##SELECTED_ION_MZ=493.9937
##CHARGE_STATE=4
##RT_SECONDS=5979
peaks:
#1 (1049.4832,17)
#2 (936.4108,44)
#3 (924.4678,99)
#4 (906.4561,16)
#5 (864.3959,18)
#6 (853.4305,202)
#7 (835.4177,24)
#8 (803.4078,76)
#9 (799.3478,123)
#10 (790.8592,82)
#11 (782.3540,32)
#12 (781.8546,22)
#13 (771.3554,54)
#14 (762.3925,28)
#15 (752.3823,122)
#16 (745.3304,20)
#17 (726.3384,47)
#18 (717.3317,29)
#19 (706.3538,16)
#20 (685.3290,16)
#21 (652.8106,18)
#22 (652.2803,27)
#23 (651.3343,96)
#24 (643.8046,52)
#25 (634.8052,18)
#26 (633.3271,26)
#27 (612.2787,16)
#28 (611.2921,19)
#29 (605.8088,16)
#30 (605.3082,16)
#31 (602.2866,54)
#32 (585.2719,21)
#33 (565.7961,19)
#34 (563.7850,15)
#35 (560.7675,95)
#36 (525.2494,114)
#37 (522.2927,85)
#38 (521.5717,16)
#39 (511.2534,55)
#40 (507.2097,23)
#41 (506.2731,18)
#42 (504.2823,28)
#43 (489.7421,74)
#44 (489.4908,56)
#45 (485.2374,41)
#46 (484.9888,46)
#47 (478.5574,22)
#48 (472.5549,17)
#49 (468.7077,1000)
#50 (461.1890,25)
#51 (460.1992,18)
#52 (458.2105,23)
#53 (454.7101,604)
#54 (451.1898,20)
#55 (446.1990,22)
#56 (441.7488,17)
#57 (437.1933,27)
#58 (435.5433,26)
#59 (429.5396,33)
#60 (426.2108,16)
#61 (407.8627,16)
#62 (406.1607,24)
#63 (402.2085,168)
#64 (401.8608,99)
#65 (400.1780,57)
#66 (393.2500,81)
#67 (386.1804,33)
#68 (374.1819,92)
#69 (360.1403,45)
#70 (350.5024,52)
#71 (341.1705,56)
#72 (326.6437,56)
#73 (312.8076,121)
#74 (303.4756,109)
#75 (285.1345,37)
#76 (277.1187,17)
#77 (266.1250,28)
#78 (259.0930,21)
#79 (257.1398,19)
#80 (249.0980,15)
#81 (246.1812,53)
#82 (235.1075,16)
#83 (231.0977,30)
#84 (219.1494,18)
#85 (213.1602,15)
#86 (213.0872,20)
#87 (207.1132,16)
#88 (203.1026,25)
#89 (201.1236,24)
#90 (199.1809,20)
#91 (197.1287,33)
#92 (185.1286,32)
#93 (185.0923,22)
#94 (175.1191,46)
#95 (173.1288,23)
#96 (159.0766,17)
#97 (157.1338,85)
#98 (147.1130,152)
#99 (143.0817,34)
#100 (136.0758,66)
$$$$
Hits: {"HQDRDFHIATTEEFVK": "99%"}
Modifications: none; Mass error: +0.9 ppm
Labelled peaks:
m/z 468.7077: b7++
m/z 853.4305: y7+
m/z 147.1130: y1+
m/z 799.3478: b6+
m/z 752.3823: y6+
m/z 312.8076: b7+++
m/z 525.2494: b8++
m/z 924.4678: y8+
m/z 651.3343: y5+
m/z 560.7675: b9++
m/z 374.1819: b9+++
m/z 522.2927: y4+
m/z 157.1338: int. IA-CO
m/z 790.8592: b13++
m/z 393.2500: y3+
m/z 489.7421: precursor-NH3++++
m/z 400.1780: b6++
m/z 326.6437: b5++
m/z 489.4908: precursor-H2O++++
m/z 602.2866: b10-H2O++
m/z 771.3554: a6+
m/z 246.1812: y2+
m/z 350.5024: b8+++
m/z 726.3384: b12++
m/z 360.1403: int. TEE
m/z 936.4108: b7+
m/z 285.1345: int. FH
m/z 197.1287: y3++
m/z 185.1286: int. IA
m/z 782.3540: b13-H2O++ M+1
m/z 231.0977: int. TE
m/z 717.3317: b12-H2O++
m/z 504.2823: y4-H2O+
m/z 266.1250: b2+
m/z 652.2803: b5+
m/z 633.3271: y5-H2O+
m/z 461.1890: int. TTEE
m/z 203.1026: int. TT
m/z 406.1607: int. EEF
m/z 835.4177: y7-H2O+
m/z 507.2097: int. TEEF
m/z 185.0923: int. TT-H2O
m/z 781.8546: b13-H2O++
m/z 259.0930: int. EE
m/z 213.0872: int. TE-H2O
m/z 611.2921: b10++
m/z 257.1398: int. FH-CO
m/z 460.1992: b7-NH3++
m/z 864.3959: b14++
m/z 652.8106: b11-H2O++
m/z 277.1187: int. EF
m/z 1049.4832: b8+
m/z 407.8627: b10+++
m/z 906.4561: y8-H2O+
m/z 249.0980: b2-NH3+

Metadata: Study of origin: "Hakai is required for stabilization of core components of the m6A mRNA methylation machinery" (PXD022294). The sample analysed here came from Drosophila melanogaster. The sample: strain: S2R+; material: cells; genotype: control knockdown (lacZ dsRNA). Cleaved with trypsin. Mass spectrometer: Q Exactive Plus. Fragmentation method: HCD.